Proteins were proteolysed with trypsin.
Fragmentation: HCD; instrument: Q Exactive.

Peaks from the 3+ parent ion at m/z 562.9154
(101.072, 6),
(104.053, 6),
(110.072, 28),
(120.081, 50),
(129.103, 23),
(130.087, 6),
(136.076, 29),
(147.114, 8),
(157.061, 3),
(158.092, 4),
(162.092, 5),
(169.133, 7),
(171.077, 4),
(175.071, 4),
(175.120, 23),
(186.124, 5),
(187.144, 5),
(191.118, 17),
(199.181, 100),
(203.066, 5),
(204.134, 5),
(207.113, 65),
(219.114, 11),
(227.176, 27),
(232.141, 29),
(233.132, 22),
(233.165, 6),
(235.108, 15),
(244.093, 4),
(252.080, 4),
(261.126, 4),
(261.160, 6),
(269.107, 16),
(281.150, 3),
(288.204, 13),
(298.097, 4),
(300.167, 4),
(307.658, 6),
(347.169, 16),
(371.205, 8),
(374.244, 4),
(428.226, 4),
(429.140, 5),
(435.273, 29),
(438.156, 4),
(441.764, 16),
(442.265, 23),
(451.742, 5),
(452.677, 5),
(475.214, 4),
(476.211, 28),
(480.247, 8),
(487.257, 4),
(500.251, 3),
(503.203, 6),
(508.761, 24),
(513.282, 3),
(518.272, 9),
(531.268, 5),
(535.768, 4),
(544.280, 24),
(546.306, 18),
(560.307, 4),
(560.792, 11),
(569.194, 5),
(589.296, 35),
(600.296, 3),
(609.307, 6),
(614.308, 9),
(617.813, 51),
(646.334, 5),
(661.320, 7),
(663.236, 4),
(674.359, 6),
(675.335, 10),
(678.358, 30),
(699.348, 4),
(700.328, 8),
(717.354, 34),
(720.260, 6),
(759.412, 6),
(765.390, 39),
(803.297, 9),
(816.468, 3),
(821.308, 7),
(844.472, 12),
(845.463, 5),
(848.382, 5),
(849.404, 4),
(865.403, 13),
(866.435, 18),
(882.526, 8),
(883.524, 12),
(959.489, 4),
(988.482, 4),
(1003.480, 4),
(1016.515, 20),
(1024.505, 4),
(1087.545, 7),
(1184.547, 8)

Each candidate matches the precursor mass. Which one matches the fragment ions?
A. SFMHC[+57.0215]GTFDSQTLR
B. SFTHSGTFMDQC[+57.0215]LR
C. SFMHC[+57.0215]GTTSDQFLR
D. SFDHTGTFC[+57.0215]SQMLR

Option C, SFMHC[+57.0215]GTTSDQFLR. Matching the b and y ions to the spectrum gives 10 for A, 3 for B, 13 for C and 3 for D.

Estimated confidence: 99%
Peak annotations:
175.120 → y1
288.204 → y2
435.273 → y3
678.358 → y5
765.390 → y6
866.435 → y7
1024.505 → y9
1184.547 → y10
235.108 → b2
503.203 → b4
663.236 → b5
720.260 → b6
821.308 → b7
158.092 → y1-NH3
546.306 → y4-NH3
849.404 → y7-NH3
803.297 → b7-H2O
452.677 → b8-H2O^2
207.113 → a2
475.214 → a4
429.140 → int. MHC[+57.0215]
101.072 → imm(Q)
104.053 → imm(M)
110.072 → imm(H)
120.081 → imm(F)